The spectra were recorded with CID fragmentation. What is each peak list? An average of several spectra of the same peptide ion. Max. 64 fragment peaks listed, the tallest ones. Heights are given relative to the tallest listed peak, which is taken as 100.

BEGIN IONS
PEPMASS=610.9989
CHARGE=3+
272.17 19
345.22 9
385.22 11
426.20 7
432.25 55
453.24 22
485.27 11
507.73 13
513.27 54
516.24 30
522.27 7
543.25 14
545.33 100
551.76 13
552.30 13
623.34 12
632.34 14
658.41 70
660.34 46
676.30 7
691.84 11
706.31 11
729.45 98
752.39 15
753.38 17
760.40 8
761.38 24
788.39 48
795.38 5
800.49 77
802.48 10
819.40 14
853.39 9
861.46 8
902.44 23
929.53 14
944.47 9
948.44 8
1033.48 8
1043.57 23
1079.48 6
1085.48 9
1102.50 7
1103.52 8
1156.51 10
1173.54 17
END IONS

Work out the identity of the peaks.
345.22 → y3
432.25 → y4
545.33 → y5
658.41 → y6
729.45 → y7
800.49 → y8
929.53 → y9
1043.57 → y10
385.22 → b3
513.27 → b4
660.34 → b5
788.39 → b6
902.44 → b7
516.24 → b8++
1102.50 → b9
551.76 → b9++
1173.54 → b10
507.73 → b8-NH3++
1085.48 → b9-NH3
543.25 → b9-NH3++
1156.51 → b10-NH3
485.27 → a4
632.34 → a5
760.40 → a6
1103.52 → b9 M+1

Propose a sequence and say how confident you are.
RVEQFQNEAAILSGLR, confident

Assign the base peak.
At m/z 545.33 the ion is y5, which denotes the last 5 residues (LSGLR), charge 1+.